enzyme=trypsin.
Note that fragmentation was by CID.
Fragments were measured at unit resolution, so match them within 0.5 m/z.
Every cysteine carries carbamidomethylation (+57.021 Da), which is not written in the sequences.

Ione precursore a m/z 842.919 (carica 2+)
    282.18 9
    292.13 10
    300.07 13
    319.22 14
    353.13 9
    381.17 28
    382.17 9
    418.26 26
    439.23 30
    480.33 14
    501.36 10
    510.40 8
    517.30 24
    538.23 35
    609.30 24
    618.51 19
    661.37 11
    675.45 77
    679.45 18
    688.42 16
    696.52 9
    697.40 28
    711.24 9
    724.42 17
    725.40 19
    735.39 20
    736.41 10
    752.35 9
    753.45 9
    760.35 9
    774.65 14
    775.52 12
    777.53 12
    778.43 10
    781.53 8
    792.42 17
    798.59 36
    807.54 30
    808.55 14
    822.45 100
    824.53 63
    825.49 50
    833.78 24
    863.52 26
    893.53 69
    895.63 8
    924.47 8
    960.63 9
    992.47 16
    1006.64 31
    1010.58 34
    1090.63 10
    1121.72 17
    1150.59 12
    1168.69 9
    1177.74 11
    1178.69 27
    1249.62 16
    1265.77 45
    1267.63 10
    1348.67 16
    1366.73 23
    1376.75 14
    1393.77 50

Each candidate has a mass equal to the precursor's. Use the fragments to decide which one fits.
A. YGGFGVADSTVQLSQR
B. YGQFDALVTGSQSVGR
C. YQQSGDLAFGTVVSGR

C, i.e. YQQSGDLAFGTVVSGR.

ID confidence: almost certain, 99%
Assigned peaks:
m/z 822.45: y_8
m/z 675.45: y_7
m/z 893.53: y_9
m/z 1393.77: y_14
m/z 1265.77: y_13
m/z 1010.58: b_9
m/z 1006.64: y_10
m/z 697.40: y_14 2+
m/z 1178.69: y_12
m/z 418.26: y_4
m/z 863.52: b_8
m/z 517.30: y_5
m/z 1366.73: b_13
m/z 618.51: y_6
m/z 679.45: b_6
m/z 1121.72: y_11
m/z 792.42: b_7
m/z 1249.62: b_12-H2O
m/z 992.47: b_9-H2O
m/z 1348.67: b_13-H2O
m/z 1376.75: y_14-NH3
m/z 319.22: y_3
m/z 1150.59: b_11-H2O
m/z 661.37: b_6-H2O
m/z 1267.63: b_12
m/z 292.13: b_2
m/z 1168.69: b_11